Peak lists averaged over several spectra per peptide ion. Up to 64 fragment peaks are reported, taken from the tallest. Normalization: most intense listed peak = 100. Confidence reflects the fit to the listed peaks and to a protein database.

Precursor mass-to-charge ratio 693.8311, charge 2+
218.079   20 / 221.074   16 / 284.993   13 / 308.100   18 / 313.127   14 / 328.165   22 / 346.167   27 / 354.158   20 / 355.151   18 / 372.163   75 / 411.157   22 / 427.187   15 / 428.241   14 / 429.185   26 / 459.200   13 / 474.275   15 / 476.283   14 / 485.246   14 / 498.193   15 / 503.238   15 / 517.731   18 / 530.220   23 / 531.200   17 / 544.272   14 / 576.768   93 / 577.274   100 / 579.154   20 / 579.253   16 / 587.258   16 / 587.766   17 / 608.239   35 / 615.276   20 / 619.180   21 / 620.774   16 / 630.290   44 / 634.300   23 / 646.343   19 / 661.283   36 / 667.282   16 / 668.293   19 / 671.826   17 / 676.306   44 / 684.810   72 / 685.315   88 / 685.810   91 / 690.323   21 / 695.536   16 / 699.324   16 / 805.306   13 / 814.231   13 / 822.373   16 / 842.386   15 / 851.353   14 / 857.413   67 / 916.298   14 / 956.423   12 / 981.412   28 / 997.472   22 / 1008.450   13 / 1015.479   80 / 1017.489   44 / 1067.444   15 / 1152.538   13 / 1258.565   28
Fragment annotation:
y(7) 857.413
y(9) 1015.479
y(10) 1152.538
y(10)^2 576.768
b(3) 372.163
b(4) 429.185
b(5) 530.220
b(9) 956.423
b(11)^2 620.774
y(5)-NH3 615.276
y(9)-H2O 997.472
b(3)-H2O 354.158
b(4)-H2O 411.157
b(8)-H2O 851.353
precursor-H2O^2 684.810
precursor-NH3^2 685.315
internal PQNS 427.187
y(10)^2 M+1 577.274
precursor-NH3^2 M+1 685.810
Putative peptide: SFHGTPQNSFHK [99%]
Mods: none
Elemental formula: C62H87N19O18
Theoretical neutral mass: 1385.6476 Da
Matched intensity: 49%
Backbone bonds with an ion: 6 of 11
Order taken from the database: S1-F2, P6-S9, F10-H11

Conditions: Source species: Zea mays. Precursors were fragmented using CID.